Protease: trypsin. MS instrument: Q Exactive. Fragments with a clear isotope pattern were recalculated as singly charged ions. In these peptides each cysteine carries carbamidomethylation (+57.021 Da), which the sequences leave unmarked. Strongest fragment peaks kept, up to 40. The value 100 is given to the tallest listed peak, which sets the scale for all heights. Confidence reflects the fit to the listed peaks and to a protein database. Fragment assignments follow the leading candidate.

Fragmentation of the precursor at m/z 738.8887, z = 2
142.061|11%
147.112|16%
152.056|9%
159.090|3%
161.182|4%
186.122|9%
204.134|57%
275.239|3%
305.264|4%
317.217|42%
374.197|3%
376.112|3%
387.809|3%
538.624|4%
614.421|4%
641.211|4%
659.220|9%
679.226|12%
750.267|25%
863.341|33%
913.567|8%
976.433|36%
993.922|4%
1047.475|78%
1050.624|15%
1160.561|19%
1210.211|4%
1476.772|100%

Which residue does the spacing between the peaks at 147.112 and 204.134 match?
Observed 57.022, residue mass 57.021, matched to glycine (G).

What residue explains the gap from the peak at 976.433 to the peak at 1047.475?
The interval measures 71.042 and matches alanine (A), residue mass 71.037.

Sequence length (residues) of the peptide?
A total of 14 residues.

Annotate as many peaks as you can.
  147.112 y1 +K
  204.134 y2 +G
  317.217 y3 +L
  614.421 y6 +LAI
  913.567 y9 +DAL
  1050.624 y10 +H
  679.226 b6
  750.267 b7 +A
  863.341 b8 +L
  976.433 b9 +L
  1047.475 b10 +A
  1160.561 b11 +I
  186.122 y2-H2O
  1476.772 p

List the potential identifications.
[-17.0265]-QEDAHDALLAILGK - 0.99

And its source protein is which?
Ubiquitin carboxyl-terminal hydrolase 36 (CELE_T22F3.2, H2L010), residues 164 to 177.

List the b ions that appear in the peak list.
b6, b7, b8, b9, b10 and b11.